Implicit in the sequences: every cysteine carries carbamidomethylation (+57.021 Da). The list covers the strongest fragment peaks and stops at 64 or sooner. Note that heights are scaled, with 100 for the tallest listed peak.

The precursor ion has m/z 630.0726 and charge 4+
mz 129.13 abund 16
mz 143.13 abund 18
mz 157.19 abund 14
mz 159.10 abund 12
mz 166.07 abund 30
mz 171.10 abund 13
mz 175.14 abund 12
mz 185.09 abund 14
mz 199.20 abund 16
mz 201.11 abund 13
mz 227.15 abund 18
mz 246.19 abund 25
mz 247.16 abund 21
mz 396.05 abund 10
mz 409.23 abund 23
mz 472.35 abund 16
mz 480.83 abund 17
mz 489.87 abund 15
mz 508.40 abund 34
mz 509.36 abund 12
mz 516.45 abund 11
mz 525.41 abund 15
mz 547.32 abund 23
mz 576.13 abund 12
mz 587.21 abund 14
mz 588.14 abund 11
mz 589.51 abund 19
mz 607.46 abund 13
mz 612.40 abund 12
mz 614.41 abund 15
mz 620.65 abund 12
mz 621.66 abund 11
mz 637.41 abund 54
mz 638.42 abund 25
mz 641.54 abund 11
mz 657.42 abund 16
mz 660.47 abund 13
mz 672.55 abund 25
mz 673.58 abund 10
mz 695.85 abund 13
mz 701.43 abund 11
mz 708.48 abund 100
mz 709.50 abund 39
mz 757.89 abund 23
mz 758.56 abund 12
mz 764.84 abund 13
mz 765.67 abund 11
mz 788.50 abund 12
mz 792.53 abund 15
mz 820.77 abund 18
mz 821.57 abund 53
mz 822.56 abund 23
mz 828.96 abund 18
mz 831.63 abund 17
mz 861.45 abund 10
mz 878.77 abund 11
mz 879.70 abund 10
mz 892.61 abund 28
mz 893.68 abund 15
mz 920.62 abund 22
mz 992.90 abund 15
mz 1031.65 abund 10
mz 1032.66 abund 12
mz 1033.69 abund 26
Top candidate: VM(+15.99)WTDLVQGKPDVEDKLSVDAR (99%)
Calculated monoisotopic mass: 2516.2581 Da
Precursor mass error: +1.3 ppm
Explained intensity: 18%
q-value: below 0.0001
Ion assignments:
mz 129.13 abund 16 "unassigned"
mz 143.13 abund 18 "unassigned"
mz 157.19 abund 14 "y(1)-H2O"
mz 159.10 abund 12 "W immonium"
mz 166.07 abund 30 "unassigned"
mz 171.10 abund 13 "unassigned"
mz 175.14 abund 12 "y(1)"
mz 185.09 abund 14 "unassigned"
mz 199.20 abund 16 "unassigned"
mz 201.11 abund 13 "unassigned"
mz 227.15 abund 18 "unassigned"
mz 246.19 abund 25 "y(2)"
mz 247.16 abund 21 "unassigned"
mz 396.05 abund 10 "unassigned"
mz 409.23 abund 23 "unassigned"
mz 472.35 abund 16 "unassigned"
mz 480.83 abund 17 "unassigned"
mz 489.87 abund 15 "unassigned"
mz 508.40 abund 34 "unassigned"
mz 509.36 abund 12 "unassigned"
mz 516.45 abund 11 "unassigned"
mz 525.41 abund 15 "unassigned"
mz 547.32 abund 23 "y(5)"
mz 576.13 abund 12 "unassigned"
mz 587.21 abund 14 "unassigned"
mz 588.14 abund 11 "unassigned"
mz 589.51 abund 19 "unassigned"
mz 607.46 abund 13 "unassigned"
mz 612.40 abund 12 "unassigned"
mz 614.41 abund 15 "unassigned"
mz 620.65 abund 12 "unassigned"
mz 621.66 abund 11 "unassigned"
mz 637.41 abund 54 "unassigned"
mz 638.42 abund 25 "unassigned"
mz 641.54 abund 11 "unassigned"
mz 657.42 abund 16 "unassigned"
mz 660.47 abund 13 "y(6)"
mz 672.55 abund 25 "y(12)²⁺"
mz 673.58 abund 10 "unassigned"
mz 695.85 abund 13 "unassigned"
mz 701.43 abund 11 "unassigned"
mz 708.48 abund 100 "unassigned"
mz 709.50 abund 39 "unassigned"
mz 757.89 abund 23 "unassigned"
mz 758.56 abund 12 "unassigned"
mz 764.84 abund 13 "y(14)²⁺"
mz 765.67 abund 11 "unassigned"
mz 788.50 abund 12 "y(7)"
mz 792.53 abund 15 "unassigned"
mz 820.77 abund 18 "unassigned"
mz 821.57 abund 53 "unassigned"
mz 822.56 abund 23 "unassigned"
mz 828.96 abund 18 "y(15)²⁺"
mz 831.63 abund 17 "unassigned"
mz 861.45 abund 10 "b(7)"
mz 878.77 abund 11 "y(16)²⁺"
mz 879.70 abund 10 "unassigned"
mz 892.61 abund 28 "unassigned"
mz 893.68 abund 15 "unassigned"
mz 920.62 abund 22 "unassigned"
mz 992.90 abund 15 "y(18)²⁺"
mz 1031.65 abund 10 "unassigned"
mz 1032.66 abund 12 "y(9)"
mz 1033.69 abund 26 "unassigned"

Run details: Species sampled: Toxoplasma gondii. Peptides were generated by digestion with trypsin. Acquisition instrument: Orbitrap Eclipse. Fragment m/z values are accurate only to about 0.5.